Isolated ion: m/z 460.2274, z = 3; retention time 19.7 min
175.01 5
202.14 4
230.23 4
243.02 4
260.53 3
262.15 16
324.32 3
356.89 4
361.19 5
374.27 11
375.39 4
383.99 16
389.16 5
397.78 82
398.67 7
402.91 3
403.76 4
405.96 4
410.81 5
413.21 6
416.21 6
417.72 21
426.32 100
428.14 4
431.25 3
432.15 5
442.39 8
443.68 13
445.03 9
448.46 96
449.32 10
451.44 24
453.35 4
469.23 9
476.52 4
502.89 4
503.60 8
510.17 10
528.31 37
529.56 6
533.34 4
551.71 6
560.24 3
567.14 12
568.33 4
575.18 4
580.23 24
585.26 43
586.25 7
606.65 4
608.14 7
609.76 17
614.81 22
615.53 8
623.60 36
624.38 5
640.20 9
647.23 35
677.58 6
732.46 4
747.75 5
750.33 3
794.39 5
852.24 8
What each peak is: {"374.27": "y4", "431.25": "y5 +G", "528.31": "y6 +P", "585.26": "y7 +G", "732.46": "y8 +F", "533.34": "b4", "647.23": "b5 +N", "794.39": "b6 +F", "397.78": "b6 2+", "426.32": "b7 2+ +G", "503.60": "b9 2+ +PG", "580.23": "b11 2+ +PG", "623.60": "b12 2+ +S", "202.14": "y2-H2O", "413.21": "y5-H2O", "614.81": "b12-H2O 2+", "448.46": "a3", "375.39": "y4 13C", "586.25": "y7 13C"}
Proposed sequence: (tmtpro)-GGGGNFGPGPGSN (0.99)
Theoretical neutral mass: 1377.6598 Da
Explained intensity: 62%
Bond coverage: 8 of 12
Protein's organism: Mus musculus
Neutral mass: 1377.660 Da
Specificity: one end was not made by the enzyme

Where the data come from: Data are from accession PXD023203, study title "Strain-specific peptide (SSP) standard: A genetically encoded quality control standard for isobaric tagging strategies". The sample was taken from Mus musculus. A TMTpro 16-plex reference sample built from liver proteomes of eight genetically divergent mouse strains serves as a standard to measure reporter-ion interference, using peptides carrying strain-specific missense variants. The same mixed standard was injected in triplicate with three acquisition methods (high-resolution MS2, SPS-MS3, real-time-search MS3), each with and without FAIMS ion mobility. Recorded for this sample: material: liver; mixed channels: liver from 8 mouse strains (129S1/SvImJ, A/J, C57BL/6J, CAST/EiJ, NOD/ShiLtJ, NZO/HlLtJ, PWK/PhJ, WSB/EiJ). Cleavage enzyme: trypsin. The measurements used Orbitrap Eclipse as the mass spectrometer and CID for fragmentation. Fragment m/z values are accurate only to about 0.5.